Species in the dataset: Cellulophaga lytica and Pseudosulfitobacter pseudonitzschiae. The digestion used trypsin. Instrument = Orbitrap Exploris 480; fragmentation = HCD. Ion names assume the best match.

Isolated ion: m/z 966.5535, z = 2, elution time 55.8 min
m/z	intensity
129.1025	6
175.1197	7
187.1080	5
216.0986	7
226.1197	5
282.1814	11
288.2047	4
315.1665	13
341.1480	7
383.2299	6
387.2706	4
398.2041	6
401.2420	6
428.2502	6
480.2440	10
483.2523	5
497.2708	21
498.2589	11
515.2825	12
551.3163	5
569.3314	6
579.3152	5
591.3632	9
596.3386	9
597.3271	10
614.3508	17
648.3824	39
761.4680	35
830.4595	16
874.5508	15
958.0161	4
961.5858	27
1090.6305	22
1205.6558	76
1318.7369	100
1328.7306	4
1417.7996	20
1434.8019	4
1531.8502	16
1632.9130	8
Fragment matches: 175.1197 y(1), 288.2047 y(2), 387.2706 y(3), 591.3632 y(5), 648.3824 y(6), 761.4680 y(7), 874.5508 y(8), 961.5858 y(9), 1090.6305 y(10), 1205.6558 y(11), 1318.7369 y(12), 1417.7996 y(13), 1531.8502 y(14), 1632.9130 y(15), 187.1080 b(2), 401.2420 b(4), 515.2825 b(5), 614.3508 b(6), 282.1814 b(3)-H2O, 383.2299 b(4)-H2O, 497.2708 b(5)-H2O, 498.2589 b(5)-NH3, 596.3386 b(6)-H2O, 597.3271 b(6)-NH3, 216.0986 TN internal, 315.1665 TNV internal, 428.2502 ITNV internal
Leading candidate: VSITNVIDESIIGGFVLR (90%)
Modifications: none | Theoretical neutral mass: 1931.0728 Da | Explained intensity: 86% | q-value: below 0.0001 | From protein: ATP synthase subunit delta (atpH, F0RHV4) | Taxon: Cellulophaga lytica | Observed mass: 1931.092 Da